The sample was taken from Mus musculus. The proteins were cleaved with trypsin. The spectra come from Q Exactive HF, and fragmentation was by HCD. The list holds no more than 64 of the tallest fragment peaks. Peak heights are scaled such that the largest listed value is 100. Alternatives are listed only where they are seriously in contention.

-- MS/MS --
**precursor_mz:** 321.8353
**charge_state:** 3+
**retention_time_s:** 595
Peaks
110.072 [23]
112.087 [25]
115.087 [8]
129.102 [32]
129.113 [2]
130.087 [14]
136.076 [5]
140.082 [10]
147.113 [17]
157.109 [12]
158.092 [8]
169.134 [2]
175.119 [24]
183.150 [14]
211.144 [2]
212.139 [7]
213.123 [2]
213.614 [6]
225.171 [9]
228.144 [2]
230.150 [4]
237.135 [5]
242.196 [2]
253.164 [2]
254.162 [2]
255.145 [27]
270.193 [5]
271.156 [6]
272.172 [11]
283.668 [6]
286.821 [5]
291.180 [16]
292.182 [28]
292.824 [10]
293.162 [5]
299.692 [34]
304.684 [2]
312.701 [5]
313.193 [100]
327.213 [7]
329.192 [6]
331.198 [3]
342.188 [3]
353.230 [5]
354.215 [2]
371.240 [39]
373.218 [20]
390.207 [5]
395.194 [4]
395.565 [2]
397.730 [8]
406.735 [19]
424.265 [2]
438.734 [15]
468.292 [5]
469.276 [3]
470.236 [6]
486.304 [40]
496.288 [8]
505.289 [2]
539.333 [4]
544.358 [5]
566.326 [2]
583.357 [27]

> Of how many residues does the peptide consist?
Residues: 8.

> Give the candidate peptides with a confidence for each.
{"SPREVTM(+15.99)K": 0.98}

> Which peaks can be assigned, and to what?
112.087  R-NH3 immonium
129.102  y1-H2O
129.113  R immonium
130.087  y1-NH3
147.113  y1
230.150  y2-CH4SO
292.824  y7³⁺
331.198  y3-CH4SO
390.207  y6²⁺
395.194  y3
406.735  y7-CH4SO²⁺
438.734  y7²⁺
470.236  b4